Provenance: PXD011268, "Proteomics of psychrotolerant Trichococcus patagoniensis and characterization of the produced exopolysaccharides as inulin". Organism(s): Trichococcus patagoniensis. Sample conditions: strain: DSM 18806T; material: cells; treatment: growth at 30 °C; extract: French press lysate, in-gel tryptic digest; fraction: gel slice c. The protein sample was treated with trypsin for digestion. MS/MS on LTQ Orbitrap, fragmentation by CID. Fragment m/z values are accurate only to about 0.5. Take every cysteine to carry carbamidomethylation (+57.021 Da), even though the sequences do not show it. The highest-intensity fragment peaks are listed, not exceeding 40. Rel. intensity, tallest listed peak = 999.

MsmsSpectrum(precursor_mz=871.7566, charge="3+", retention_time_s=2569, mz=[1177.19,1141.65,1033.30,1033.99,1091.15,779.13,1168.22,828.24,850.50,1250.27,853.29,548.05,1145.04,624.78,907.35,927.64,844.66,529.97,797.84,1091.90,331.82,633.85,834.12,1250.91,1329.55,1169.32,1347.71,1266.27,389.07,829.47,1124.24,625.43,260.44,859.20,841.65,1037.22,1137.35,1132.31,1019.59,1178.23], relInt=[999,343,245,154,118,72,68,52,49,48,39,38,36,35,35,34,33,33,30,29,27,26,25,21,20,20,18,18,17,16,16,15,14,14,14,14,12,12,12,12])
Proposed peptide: IFATDPDLFVLDEPTTGM[Oxidation]DKESR, probability 99%
Chemical formula: C114H177N27O41S; Error: +6.3 ppm; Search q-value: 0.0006; From protein: Zinc transport system ATP-binding protein (C8U37_10355, A0A2T5IPB9); Residues: 151-173; Taxon: Trichococcus patagoniensis; Order not fixed by the main ion series: T4-D5, P6-D7, L8-D12, E13-R23
Assignments:
m/z 331.82: b3
m/z 529.97: b5-H2O
m/z 548.05: b5
m/z 834.12: y22^3
m/z 927.64: y16^2
m/z 1033.30: y18^2
m/z 1091.15: y19^2 or a10
m/z 1141.65: y20^2
m/z 1177.19: y21^2
m/z 1250.27: y22^2
m/z 1266.27: y11